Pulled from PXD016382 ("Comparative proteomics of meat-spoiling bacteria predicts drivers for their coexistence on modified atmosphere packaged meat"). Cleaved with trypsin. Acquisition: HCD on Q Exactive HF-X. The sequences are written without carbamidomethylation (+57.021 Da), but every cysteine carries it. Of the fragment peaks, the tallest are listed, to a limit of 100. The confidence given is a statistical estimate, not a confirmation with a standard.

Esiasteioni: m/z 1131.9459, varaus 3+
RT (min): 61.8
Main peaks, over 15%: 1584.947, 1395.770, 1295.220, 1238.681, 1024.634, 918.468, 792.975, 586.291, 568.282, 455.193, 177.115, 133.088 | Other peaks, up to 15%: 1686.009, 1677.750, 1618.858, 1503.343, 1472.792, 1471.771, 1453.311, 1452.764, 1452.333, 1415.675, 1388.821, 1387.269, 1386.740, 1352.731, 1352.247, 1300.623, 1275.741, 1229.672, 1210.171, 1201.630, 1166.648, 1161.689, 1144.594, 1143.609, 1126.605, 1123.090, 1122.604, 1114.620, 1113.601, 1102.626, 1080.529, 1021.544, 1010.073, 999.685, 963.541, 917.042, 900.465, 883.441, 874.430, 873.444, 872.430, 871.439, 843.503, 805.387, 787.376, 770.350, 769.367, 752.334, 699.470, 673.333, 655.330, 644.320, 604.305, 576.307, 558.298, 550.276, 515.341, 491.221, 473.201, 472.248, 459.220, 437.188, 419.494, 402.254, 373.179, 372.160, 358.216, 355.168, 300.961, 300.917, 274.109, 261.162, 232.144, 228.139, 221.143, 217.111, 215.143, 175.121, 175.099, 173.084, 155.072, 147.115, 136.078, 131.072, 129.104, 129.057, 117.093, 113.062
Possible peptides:
- SGGSTTISNIGSAGGQWFTPVINHPEVAILGIGR | probable
Modifications: none; Formula: C150H237N43O47; Error: +20.1 ppm; Share of listed intensity explained: 46%; Bond coverage: 21 of 33; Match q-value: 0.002; Measured neutral mass: 3392.816 Da; Order not fixed by the main ion series: S1-T6, A13-G14, G15-Q16, P20-V21, P25-V27, A28-I29, G31-I32
Fragment annotation: y1 +R 175.121 | y2 +G 232.144 | y4 +GI 402.254 | y5 +L 515.341 | y7 +AI 699.470 | y10 +PEV 1024.634 | y11 +H 1161.689 | y12 +N 1275.741 | y13 +I 1388.821 | y15 +PV 1584.947 | y15++ 792.975 | y16 +T 1686.009 | y16++ 843.503 | y17++ +F 917.042 | y18++ +W 1010.073 | y20++ +GQ 1102.626 | y22++ +AG 1166.648 | y23++ +S 1210.171 | y24++ +G 1238.681 | y25++ +I 1295.220 | y26++ +N 1352.247 | y27++ +S 1395.770 | b6 491.221 | b7 +I 604.305 | b9 +SN 805.387 | b10 +I 918.468 | y21-NH3++ 1122.604 | y24-H2O++ 1229.672 | y27-H2O++ 1386.740 | b5-H2O 372.160 | b6-H2O 473.201 | b7-H2O 586.291 | b8-H2O 673.333 | b9-H2O 787.376 | b10-H2O 900.465 | a7 576.307 | internal-GIG 228.139